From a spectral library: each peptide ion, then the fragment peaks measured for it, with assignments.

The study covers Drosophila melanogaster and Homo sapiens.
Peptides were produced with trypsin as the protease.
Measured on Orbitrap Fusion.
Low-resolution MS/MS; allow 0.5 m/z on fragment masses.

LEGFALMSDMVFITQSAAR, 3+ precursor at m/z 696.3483
120.06, Intensität 100 imm F
633.29, Intensität 99 y6
893.30, Intensität 58 y8
746.36, Intensität 48 y7
175.14, Intensität 46 y1
896.37, Intensität 44
379.20, Intensität 43
631.12, Intensität 41 b6
634.26, Intensität 36 y6 isotope
233.08, Intensität 35
479.60, Intensität 34
897.29, Intensität 33
129.09, Intensität 31
657.81, Intensität 31
310.08, Intensität 30
227.22, Intensität 30
478.22, Intensität 29
569.36, Intensität 28
199.03, Intensität 28
215.11, Intensität 28 a2
894.37, Intensität 27
783.19, Intensität 27
197.01, Intensität 27
185.10, Intensität 26
784.28, Intensität 26
532.15, Intensität 26 y5
615.06, Intensität 25
159.07, Intensität 25 y3++
995.50, Intensität 25
546.32, Intensität 24
1017.43, Intensität 24
747.29, Intensität 24 y7 isotope
517.06, Intensität 23
801.70, Intensität 23
342.44, Intensität 23
248.95, Intensität 23
157.01, Intensität 22 y1-H2O
186.10, Intensität 22
147.02, Intensität 22
404.27, Intensität 21 y4
246.14, Intensität 21 y2
856.28, Intensität 21
678.36, Intensität 21
544.48, Intensität 20
308.05, Intensität 20
600.03, Intensität 20
533.36, Intensität 20
661.53, Intensität 20
282.18, Intensität 20 b3-H2O
680.04, Intensität 19
687.59, Intensität 19
671.43, Intensität 19 b12++
772.48, Intensität 19
830.40, Intensität 19
512.11, Intensität 19
445.96, Intensität 19
376.28, Intensität 19
701.43, Intensität 19
1115.49, Intensität 18
774.21, Intensität 18
741.45, Intensität 18
561.12, Intensität 18
217.10, Intensität 18
259.11, Intensität 17
Reliability: 0.99